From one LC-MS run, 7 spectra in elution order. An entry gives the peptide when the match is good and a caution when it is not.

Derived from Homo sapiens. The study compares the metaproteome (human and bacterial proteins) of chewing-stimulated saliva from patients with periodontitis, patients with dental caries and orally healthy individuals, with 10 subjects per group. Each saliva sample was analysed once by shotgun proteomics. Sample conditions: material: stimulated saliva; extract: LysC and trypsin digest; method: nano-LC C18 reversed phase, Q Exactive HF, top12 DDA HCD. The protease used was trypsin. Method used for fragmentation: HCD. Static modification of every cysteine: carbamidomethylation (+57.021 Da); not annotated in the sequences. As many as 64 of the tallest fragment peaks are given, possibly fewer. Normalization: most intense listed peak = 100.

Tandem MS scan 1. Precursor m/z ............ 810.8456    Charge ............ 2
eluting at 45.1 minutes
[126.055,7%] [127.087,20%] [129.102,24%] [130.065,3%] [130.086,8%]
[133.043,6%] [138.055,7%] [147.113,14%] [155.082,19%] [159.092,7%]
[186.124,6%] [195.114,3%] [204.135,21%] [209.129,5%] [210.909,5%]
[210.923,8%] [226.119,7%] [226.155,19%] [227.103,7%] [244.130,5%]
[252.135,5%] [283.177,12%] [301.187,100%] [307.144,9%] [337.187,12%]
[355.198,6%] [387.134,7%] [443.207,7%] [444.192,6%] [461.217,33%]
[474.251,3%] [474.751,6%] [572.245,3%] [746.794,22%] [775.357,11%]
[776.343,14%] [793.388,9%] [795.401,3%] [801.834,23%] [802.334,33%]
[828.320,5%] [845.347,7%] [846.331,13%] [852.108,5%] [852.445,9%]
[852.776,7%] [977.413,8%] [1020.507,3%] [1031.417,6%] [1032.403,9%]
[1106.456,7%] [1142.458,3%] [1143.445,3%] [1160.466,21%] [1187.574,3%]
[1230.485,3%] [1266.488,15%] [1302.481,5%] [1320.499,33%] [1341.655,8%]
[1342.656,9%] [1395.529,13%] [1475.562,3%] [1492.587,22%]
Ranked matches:
1. KPECQ[Deamidated]SDWQCPGK (confidence 98%)
Chemical formula: C67H101N19O24S2 | Source protein: Antileukoproteinase (SLPI, P03973) | Species: Homo sapiens
Peak annotations: y1 (147.113) | y2 (204.135) | y3 (301.187) | y4 (461.217) | y6 (775.357) | y8 (977.413) | y9 (1106.456) | y10 (1266.488) | y11 (1395.529) | y12 (1492.587) | y12²⁺ (746.794) | b2 (226.155) | b3 (355.198) | b7 (846.331) | b8 (1032.403) | b9 (1160.466) | b10 (1320.499) | y1-H2O (129.102) | y1-NH3 (130.086) | y2-H2O (186.124) | y3-H2O (283.177) | y4-H2O (443.207) | y4-NH3 (444.192) | y5-NH3 (572.245) | y12-NH3 (1475.562) | b2-NH3 (209.129) | b3-H2O (337.187) | b7-H2O (828.320) | b9-H2O (1142.458) | b9-NH3 (1143.445) | b10-H2O (1302.481) | precursor-H2O²⁺ (801.834) | precursor-NH3²⁺ (802.334) | internal PG-CO (127.087) | internal PG (155.082) | internal PE (227.103) | internal PEC (387.134) | C(cam) immonium (133.043) | W immonium (159.092)

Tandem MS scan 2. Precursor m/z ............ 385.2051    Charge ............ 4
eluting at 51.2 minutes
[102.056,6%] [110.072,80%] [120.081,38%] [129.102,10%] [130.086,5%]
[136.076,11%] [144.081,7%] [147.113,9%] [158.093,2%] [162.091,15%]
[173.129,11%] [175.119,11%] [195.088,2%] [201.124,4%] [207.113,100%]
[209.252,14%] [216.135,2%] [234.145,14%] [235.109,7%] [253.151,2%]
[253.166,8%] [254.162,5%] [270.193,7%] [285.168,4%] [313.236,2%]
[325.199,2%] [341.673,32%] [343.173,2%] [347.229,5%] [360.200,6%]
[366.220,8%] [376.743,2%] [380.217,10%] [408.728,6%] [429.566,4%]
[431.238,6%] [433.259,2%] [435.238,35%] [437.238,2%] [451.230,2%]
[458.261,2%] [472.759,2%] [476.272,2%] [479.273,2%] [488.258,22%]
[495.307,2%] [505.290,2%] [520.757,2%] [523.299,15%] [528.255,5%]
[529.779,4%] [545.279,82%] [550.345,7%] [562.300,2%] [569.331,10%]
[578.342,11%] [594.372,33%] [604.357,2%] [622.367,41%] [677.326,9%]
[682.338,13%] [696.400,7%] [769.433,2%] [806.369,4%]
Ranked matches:
1. SFPRAPTVHGGAGGAR (confidence 90%)
Chemical formula: C66H104N24O19 | Source protein: Keratin, type I cytoskeletal 23 (KRT23, Q9C075) | Species: Homo sapiens
Peak annotations: y1 (175.119) | y4 (360.200) | y5 (431.238) | y7 (545.279) | y8 (682.338) | y8²⁺ (341.673) | y14³⁺ (435.238) | b2 (235.109) | b4 (488.258) | y1-NH3 (158.093) | y3-H2O (285.168) | y4-NH3 (343.173) | y7-NH3 (528.255) | a2 (207.113) | internal TV-CO (173.129) | internal HG (195.088) | internal TV (201.124) | internal PR (254.162) | internal PRA (325.199) | internal PRAPT (523.299) | internal PRAPTV (622.367) | H immonium (110.072) | F immonium (120.081)

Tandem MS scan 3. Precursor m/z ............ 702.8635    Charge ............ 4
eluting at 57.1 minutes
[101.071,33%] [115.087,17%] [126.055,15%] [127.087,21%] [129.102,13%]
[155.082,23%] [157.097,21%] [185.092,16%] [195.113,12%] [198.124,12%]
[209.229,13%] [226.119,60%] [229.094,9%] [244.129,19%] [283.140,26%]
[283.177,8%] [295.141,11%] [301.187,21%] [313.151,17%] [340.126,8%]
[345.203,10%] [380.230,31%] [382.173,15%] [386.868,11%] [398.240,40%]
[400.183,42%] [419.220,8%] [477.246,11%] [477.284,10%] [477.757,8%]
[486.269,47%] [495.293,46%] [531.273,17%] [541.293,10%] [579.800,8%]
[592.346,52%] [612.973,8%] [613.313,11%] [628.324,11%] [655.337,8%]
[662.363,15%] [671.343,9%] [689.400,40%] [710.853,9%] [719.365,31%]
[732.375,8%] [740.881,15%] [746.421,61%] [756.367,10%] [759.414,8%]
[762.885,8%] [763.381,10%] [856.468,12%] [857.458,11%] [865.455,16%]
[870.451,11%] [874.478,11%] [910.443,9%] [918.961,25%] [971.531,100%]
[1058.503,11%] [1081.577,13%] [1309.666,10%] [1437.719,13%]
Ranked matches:
1. SPQSPPGKPQGPPPQGGNQPQGPPPPPGK isolated at M+1 (confidence 90%)
Chemical formula: C124H191N37O38 | Source protein: Basic salivary proline-rich protein 1 (PRB1, P04280) | Species: Homo sapiens
Peak annotations: y3 (301.187) | y4 (398.240) | y5 (495.293) | y6 (592.346) | y7 (689.400) | y7²⁺ (345.203) | y8 (746.421) | y9 (874.478) | y10 (971.531) | y10²⁺ (486.269) | b2 (185.092) | b3 (313.151) | b4 (400.183) | b11²⁺ (531.273) | b12²⁺ (579.800) | b13²⁺ (628.324) | b15²⁺ (740.881) | b19²⁺ (918.961) | y1-H2O (129.102) | y3-H2O (283.177) | y4-H2O (380.230) | y9-NH3 (857.458) | y10-NH3²⁺ (477.757) | b3-H2O (295.141) | b4-H2O (382.173) | b15-NH3²⁺ (732.375) | b19-NH3²⁺ (910.443) | a2 (157.097) | internal PG-CO (127.087) | internal PG (155.082) | internal PP (195.113) | internal PQ-CO (198.124) | internal PQ (226.119) | internal GGN (229.094) | internal PQG (283.140) | internal PQGPP (477.246) | internal PPGKP (477.284) | Q immonium (101.071)

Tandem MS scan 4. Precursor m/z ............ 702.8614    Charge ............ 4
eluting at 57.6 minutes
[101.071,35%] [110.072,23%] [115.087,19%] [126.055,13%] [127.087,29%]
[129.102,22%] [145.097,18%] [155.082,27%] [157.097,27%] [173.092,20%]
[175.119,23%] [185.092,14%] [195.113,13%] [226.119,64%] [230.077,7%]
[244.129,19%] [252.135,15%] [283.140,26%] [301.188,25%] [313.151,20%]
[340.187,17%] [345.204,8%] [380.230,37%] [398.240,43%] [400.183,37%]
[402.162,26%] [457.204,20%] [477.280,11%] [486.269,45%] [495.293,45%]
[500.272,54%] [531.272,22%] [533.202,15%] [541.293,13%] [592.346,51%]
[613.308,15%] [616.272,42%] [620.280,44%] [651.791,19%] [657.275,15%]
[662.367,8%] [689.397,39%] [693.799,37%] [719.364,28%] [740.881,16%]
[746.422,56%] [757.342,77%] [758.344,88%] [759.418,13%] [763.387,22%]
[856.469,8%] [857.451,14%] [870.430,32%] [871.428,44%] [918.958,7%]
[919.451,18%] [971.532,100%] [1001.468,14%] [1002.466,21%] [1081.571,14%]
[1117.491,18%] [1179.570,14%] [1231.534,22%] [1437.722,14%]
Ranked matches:
1. SPQSPPGKPQGPPPQGGNQPQGPPPPPGK isolated at M+1 (confidence 80%)
2. other (confidence 20%)
Peak annotations: y3 (301.188) | y4 (398.240) | y5 (495.293) | y6 (592.346) | y7 (689.397) | y7²⁺ (345.204) | y8 (746.422) | y10 (971.532) | y10²⁺ (486.269) | b2 (185.092) | b3 (313.151) | b4 (400.183) | b11²⁺ (531.272) | b15²⁺ (740.881) | b19²⁺ (918.958) | y1-H2O (129.102) | y4-H2O (380.230) | y9-NH3 (857.451) | a2 (157.097) | internal PPG (252.135) | internal PQG (283.140) | internal PPGKP (477.280) | Q immonium (101.071) | b19²⁺ 13C (919.451)

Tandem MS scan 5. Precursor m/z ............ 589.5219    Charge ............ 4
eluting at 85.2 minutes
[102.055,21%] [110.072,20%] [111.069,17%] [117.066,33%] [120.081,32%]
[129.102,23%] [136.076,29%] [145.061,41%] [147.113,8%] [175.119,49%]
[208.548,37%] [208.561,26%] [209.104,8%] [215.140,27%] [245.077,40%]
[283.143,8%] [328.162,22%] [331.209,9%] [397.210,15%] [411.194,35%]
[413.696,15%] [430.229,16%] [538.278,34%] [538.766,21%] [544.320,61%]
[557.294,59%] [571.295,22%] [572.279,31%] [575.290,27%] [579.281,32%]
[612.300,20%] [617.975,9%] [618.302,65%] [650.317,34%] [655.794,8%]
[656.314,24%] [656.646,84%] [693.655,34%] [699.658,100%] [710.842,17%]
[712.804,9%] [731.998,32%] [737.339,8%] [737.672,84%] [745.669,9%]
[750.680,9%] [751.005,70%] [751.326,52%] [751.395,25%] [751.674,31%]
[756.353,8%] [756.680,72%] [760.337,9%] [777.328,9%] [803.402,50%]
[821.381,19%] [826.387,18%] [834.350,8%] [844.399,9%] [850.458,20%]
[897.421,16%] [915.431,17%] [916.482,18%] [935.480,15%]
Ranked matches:
1. SGNEDEFRNMVTRCN[Deamidated]NVGVR (confidence 70%)
2. SGNEDEFRN[Deamidated]MVTRCNNVGVR (confidence 25%)
The fragments leave the site open.
Peak annotations (best match): y1 (175.119) | y3 (331.209) | y5 (544.320) | y9²⁺ (538.766) | y12²⁺ (710.842) | y14³⁺ (575.290) | y15³⁺ (618.302) | y16³⁺ (656.646) | y17³⁺ (699.658) | y18³⁺ (737.672) | y19³⁺ (756.680) | b2 (145.061) | b13-NH3²⁺ (760.337) | a2 (117.066) | E immonium (102.055) | F immonium (120.081)

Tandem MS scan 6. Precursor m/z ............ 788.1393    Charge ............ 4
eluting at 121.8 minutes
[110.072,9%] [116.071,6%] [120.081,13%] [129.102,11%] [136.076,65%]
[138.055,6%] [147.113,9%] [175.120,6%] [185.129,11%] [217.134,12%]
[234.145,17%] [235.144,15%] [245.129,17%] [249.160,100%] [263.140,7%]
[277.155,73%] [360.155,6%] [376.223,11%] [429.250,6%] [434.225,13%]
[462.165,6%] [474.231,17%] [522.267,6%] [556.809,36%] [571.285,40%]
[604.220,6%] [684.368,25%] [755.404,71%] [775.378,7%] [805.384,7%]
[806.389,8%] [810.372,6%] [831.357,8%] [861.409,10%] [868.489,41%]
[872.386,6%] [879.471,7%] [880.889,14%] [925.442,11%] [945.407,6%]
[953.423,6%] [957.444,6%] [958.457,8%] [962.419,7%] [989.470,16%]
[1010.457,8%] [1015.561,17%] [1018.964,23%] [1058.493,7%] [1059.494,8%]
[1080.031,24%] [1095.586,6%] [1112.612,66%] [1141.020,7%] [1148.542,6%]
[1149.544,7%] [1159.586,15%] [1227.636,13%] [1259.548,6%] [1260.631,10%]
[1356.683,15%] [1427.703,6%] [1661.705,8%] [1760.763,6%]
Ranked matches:
1. IYVSDDGKAHFSISNSAEDPFIAIHAESK isolated at M+1 (confidence 90%)
Chemical formula: C140H210N36O47
Peak annotations: y1 (147.113) | y2 (234.145) | y4 (434.225) | y5 (571.285) | y6 (684.368) | y7 (755.404) | y8 (868.489) | y9 (1015.561) | y10 (1112.612) | y10²⁺ (556.809) | y11 (1227.636) | y12 (1356.683) | b2 (277.155) | b3 (376.223) | b16²⁺ (861.409) | b19²⁺ (1018.964) | b21²⁺ (1141.020) | y1-H2O (129.102) | y10-NH3 (1095.586) | y15-NH3²⁺ (806.389) | b19-NH3²⁺ (1010.457) | b20-H2O²⁺ (1058.493) | a2 (249.160) | internal IA (185.129) | internal PF-CO (217.134) | internal YV-CO (235.144) | internal PF (245.129) | internal YV (263.140) | internal DPF (360.155) | internal PFIA (429.250) | H immonium (110.072) | F immonium (120.081) | Y immonium (136.076)

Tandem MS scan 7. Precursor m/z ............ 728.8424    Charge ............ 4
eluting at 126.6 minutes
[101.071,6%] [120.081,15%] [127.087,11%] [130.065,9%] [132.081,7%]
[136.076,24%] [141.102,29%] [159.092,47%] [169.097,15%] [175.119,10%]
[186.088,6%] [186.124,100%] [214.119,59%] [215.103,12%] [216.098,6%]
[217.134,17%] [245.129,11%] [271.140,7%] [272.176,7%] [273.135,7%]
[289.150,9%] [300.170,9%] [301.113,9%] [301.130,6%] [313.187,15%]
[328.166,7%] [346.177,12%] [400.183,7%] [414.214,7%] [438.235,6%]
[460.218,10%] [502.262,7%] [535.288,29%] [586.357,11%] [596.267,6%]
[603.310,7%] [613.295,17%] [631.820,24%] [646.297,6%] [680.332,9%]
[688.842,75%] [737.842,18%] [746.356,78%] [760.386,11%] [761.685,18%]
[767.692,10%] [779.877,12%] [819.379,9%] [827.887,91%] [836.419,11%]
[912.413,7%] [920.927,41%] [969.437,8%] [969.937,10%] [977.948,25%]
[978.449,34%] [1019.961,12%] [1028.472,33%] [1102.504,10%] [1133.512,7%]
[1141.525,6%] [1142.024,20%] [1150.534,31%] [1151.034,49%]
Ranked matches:
1. NVVDGQPFTNWYDNGSNQVAFGRGNR (confidence 99%)
Chemical formula: C126H182N40O41
Peak annotations: y1 (175.119) | y11²⁺ (603.310) | y12²⁺ (631.820) | y13²⁺ (688.842) | y14²⁺ (746.356) | y15²⁺ (827.887) | y16²⁺ (920.927) | y17²⁺ (977.948) | y18²⁺ (1028.472) | y20²⁺ (1150.534) | b2 (214.119) | b3 (313.187) | b6 (613.295) | y7-NH3 (760.386) | y13-NH3²⁺ (680.332) | y14-NH3²⁺ (737.842) | y15-NH3²⁺ (819.379) | y16-NH3²⁺ (912.413) | y17-NH3²⁺ (969.437) | y18-NH3²⁺ (1019.961) | y20-H2O²⁺ (1141.525) | y20-NH3²⁺ (1142.024) | b6-NH3 (596.267) | a2 (186.124) | internal GQ (186.088) | internal VD (215.103) | internal TN (216.098) | internal PF-CO (217.134) | internal PF (245.129) | internal NW-CO (273.135) | internal DGQ (301.113) | internal NW (301.130) | internal PFT-H2O (328.166) | internal PFT (346.177) | internal VDGQ (400.183) | internal PFTN (460.218) | internal PFTNW (646.297) | Q immonium (101.071) | F immonium (120.081) | Y immonium (136.076) | W immonium (159.092) | y17-NH3²⁺ 13C (969.937) | y17²⁺ 13C (978.449) | y20²⁺ 13C (1151.034)